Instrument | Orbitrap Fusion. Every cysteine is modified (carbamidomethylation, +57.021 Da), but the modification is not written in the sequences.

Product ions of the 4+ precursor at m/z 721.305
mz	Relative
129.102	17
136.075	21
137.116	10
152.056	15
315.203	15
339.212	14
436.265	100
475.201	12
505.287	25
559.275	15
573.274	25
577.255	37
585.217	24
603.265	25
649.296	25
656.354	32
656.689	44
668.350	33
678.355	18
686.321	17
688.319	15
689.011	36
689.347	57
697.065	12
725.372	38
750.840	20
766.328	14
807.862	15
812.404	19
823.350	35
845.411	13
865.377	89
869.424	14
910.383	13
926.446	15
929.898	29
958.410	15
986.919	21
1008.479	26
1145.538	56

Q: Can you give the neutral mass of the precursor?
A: In daltons, 2881.191, from (m/z − 1.00728) × 4.

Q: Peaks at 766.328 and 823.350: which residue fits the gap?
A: It works out to 57.022, which fits glycine (G) (residue mass 57.021).

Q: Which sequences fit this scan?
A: TEDR(+10.01)HPVYHPEEGGDEGGSGYS(+79.97)PPSK(+8.01)
Probability correct: 0.99

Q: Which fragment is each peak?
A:
| m/z | ion |
|---|---|
| 436.265 | y4 |
| 865.377 | b15(2+) |
| 1145.538 | b9 |
| 725.372 | y7-98 |
| 823.350 | y7 |
| 668.350 | y6-98 |
| 929.898 | b16(2+) |
| 1008.479 | b8 |
| 505.287 | y5-98 |
| 603.265 | y5 |
| 649.296 | b5 |
| 573.274 | b9(2+) |
| 585.217 | int PEEGGD |
| 986.919 | b18(2+) |
| 136.075 | imm(Y) |
| 750.840 | b12(2+) |
| 812.404 | y8-98 |
| 686.321 | b11(2+) |
| 958.410 | b17(2+) |
| 807.862 | b14(2+) |
| 926.446 | y10-98 |
| 766.328 | y6 |
| 339.212 | y3 |
| 869.424 | y9-98 |
| 845.411 | b7 |
| 910.383 | y8 |
| 475.201 | y9-18(2+) |
| 137.116 | y1-18 |

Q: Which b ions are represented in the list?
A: b5, b7, b8, b9, b11, b12, b14, b15, b16, b17 and b18.

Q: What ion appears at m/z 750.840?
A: Peak at m/z 750.840, assigned b12(2+): the first 12 residues (TEDRHPVYHPEE), charge 2+.

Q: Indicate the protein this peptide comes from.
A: Centrosomal protein of 152 kDa (CEP152, O94986), residues 112 to 137.